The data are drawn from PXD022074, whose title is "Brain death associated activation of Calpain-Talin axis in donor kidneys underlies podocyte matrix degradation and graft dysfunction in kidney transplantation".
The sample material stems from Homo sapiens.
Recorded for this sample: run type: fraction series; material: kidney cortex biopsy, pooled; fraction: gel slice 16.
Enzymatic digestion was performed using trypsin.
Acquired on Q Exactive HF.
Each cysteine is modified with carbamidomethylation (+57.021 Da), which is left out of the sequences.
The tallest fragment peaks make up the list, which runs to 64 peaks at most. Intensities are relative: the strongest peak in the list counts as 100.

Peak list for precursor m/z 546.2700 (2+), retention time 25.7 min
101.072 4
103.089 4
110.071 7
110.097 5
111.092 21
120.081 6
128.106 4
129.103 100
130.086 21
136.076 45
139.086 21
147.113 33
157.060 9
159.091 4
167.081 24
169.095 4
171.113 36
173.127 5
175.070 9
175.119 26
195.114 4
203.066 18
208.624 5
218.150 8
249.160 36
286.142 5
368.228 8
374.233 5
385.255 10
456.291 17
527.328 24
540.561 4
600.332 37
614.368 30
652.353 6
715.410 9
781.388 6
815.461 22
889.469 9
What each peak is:
614.368	y6
175.119	y1
527.328	y5
203.066	b2
456.291	y4
385.255	y3
715.410	y7
175.070	a2
889.469	y9
368.228	y3-NH3
Candidate peptides: {"SDSSTSAAPLR": "99%"}
Elemental formula: C43H74N14O19
Theoretical neutral mass: 1090.5255 Da
Matched intensity: 25%
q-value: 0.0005
From protein: Peroxisome assembly protein 26 (PEX26, Q7Z412)
Location: 3-13
Precursor neutral mass: 1090.525 Da
Order not shown by the fragments: S1-D2, P9-L10